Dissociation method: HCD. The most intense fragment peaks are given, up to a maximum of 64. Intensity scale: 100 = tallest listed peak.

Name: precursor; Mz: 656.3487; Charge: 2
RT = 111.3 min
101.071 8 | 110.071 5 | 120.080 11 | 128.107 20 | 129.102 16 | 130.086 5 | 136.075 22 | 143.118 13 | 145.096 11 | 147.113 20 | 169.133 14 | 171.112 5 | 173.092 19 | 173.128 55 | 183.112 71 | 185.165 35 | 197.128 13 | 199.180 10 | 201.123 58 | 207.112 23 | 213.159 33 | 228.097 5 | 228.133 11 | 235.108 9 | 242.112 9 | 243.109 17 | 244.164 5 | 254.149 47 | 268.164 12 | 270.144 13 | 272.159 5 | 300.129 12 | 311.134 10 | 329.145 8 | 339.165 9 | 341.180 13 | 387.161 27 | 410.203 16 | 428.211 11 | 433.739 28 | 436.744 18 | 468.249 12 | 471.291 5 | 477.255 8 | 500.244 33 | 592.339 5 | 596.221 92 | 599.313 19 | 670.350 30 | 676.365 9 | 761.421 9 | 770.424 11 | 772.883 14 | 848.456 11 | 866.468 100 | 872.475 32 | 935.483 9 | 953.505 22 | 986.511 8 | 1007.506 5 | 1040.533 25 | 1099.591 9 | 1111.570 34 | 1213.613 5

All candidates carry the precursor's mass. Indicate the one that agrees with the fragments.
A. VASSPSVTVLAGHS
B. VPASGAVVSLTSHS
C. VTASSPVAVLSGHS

VTASSPVAVLSGHS, listed as C.

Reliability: 99%
Explained peaks: 243.109 = y2; 300.129 = y3; 387.161 = y4; 500.244 = y5; 599.313 = y6; 670.350 = y7; 866.468 = y9; 433.739 = y9^2; 953.505 = y10; 477.255 = y10^2; 1040.533 = y11; 1111.570 = y12; 201.123 = b2; 272.159 = b3; 848.456 = y9-18; 935.483 = y10-18; 468.249 = y10-18^2; 183.112 = b2-18; 254.149 = b3-18; 341.180 = b4-18; 428.211 = b5-18; 173.128 = a2; 244.164 = a3; 143.118 = int(VA-28); 145.096 = int(TA-28); 169.133 = int(PV-28); 171.112 = int(VA); 173.092 = int(TA); 185.165 = int(VL-28); 197.128 = int(PV); 213.159 = int(VL); 268.164 = int(PVA); 110.071 = Imm-H